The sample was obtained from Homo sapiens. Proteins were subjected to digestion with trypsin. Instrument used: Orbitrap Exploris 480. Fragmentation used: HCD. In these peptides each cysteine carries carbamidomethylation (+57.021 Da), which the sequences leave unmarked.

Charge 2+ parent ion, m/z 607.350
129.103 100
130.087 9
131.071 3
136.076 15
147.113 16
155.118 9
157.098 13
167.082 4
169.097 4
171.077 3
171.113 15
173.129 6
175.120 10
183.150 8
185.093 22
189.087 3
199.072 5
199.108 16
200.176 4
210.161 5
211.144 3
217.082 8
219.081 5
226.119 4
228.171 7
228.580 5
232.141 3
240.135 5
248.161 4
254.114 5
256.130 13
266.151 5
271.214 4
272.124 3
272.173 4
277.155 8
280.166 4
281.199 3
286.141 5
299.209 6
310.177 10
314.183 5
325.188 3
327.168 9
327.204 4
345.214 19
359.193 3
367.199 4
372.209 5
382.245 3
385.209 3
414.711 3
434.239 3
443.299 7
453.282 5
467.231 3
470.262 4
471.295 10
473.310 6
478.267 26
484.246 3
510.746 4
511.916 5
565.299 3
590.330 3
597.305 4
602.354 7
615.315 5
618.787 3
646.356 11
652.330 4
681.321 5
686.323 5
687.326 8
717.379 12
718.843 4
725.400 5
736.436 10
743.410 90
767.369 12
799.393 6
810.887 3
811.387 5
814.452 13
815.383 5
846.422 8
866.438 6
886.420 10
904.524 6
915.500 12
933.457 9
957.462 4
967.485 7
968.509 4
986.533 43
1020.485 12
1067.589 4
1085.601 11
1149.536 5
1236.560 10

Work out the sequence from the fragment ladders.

A neutral mass of 1212.685 Da follows from the precursor at m/z 607.350 with charge 2+.

y ladder (C-terminus first), start = water + proton (19.018):
y1 147.113: +128.095 = K
y2 310.177: +163.064 = Y
y4 478.267: +168.090 = perhaps A + P (order unknown)
y6 646.356: +168.089 = perhaps A + P (order unknown)
y7 743.410: +97.054 = P
y8 814.452: +71.042 = A
y9 915.500: +101.048 = T
y10 986.533: +71.033 = A
y11 1085.601: +99.068 = V
From the end of the y ladder to the whole peptide (MH+): 128.09 = K

b series, reading in from the N-terminus, initial value a proton (1.007):
b2 228.171: +227.164 = perhaps K + V (order unknown)
b3 299.209: +71.038 = A
b5 471.295: +172.086 = perhaps A + T (order unknown)
b? 736.436: +265.141 = perhaps H + K (order unknown)
b? 904.524: +168.088 = perhaps A + P (order unknown)
b? 1067.589: +163.065 = Y
From the last b ion up to MH+ less water: 128.09 = K

The steps fix KVATAP[168.089][168.088]YK, where a mass stands for residues that they leave open.

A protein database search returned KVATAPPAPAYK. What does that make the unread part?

The gap of 168.089 is PA, calculated 168.090.
The gap of 168.088 is PA, calculated 168.090.
Peptide mass: 1212.687 Da (calculated).

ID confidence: 99%
What each peak is:
- y1-H2O, 129.103
- y1-NH3, 130.087
- immonium Y, 136.076
- y1, 147.113
- a2, 200.176
- b2-H2O, 210.161
- b2-NH3, 211.144
- b2, 228.171
- internal APA, 240.135
- internal APP, 266.151
- a3, 271.214
- b3-H2O, 281.199
- b3, 299.209
- y2, 310.177
- internal TAPP, 367.199
- y7++, 372.209
- b4-H2O, 382.245
- internal PPAPA, 434.239
- a5, 443.299
- b5-H2O, 453.282
- b5, 471.295
- y4, 478.267
- internal PPAPAY, 597.305
- y6, 646.356
- b8, 736.436
- y7, 743.410
- y8, 814.452
- b10, 904.524
- y9, 915.500
- y10, 986.533
- b11, 1067.589
- y11, 1085.601